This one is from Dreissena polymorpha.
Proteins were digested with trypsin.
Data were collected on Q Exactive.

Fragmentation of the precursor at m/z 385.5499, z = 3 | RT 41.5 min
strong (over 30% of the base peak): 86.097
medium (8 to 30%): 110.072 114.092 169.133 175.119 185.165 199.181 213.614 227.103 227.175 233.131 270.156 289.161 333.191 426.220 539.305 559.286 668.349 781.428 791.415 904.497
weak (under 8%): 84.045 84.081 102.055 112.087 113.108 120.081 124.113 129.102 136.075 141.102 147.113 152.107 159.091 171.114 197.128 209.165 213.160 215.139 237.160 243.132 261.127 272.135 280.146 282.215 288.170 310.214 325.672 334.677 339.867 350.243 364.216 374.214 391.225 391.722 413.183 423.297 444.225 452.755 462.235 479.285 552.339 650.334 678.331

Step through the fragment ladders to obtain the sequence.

From precursor m/z 385.5499 and charge 3+, the neutral mass comes to 1153.628 Da.

y ions: C-terminus first, starting mass water plus a proton (19.018):
y1 175.119: +156.101 = R
y2 289.161: +114.042 = N
y3 426.220: +137.059 = H
y4 539.305: +113.085 = L/I
y5 668.349: +129.044 = E
y6 781.428: +113.079 = L/I
MH+ minus the last y ion: 373.21 = a stretch of undetermined residues

We read the b series from the N-terminus, starting from a proton (1.007):
b2 261.127: +260.120 = a gap that may be L/I + M(+15.99), or P + Y (this step gives no order)
b3 374.214: +113.087 = L/I

Combined: (260.120 Da)LLELHNR. These steps give only the mass of each gap. Any L could be I.

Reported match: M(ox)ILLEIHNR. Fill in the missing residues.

M(ox)I accounts for the 260.120 gap (calc. 260.119).
Peptide mass: 1153.628 Da (calculated).

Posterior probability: 0.99
Interpreted peaks: immonium E-H2O (84.045) | immonium L/I (86.097) | immonium E (102.055) | immonium H (110.072) | immonium R-NH3 (112.087) | y(1) (175.119) | b(2)-CH4SO (197.128) | int. IL-CO (199.181) | y(3)++ (213.614) | int. LE-CO (215.139) | int. IL (227.175) | a(2) (233.131) | int. LE (243.132) | b(2) (261.127) | y(4)++ (270.156) | y(2)-NH3 (272.135) | y(2) (289.161) | b(3)-CH4SO (310.214) | y(5)-H2O++ (325.672) | y(5)++ (334.677) | parent-CH4SO+++ (364.216) | b(3) (374.214) | y(6)++ (391.225) | b(4)-CH4SO (423.297) | y(3) (426.220) | y(4) (539.305) | b(5)-CH4SO (552.339) | y(5)-H2O (650.334) | y(5) (668.349) | y(6) (781.428)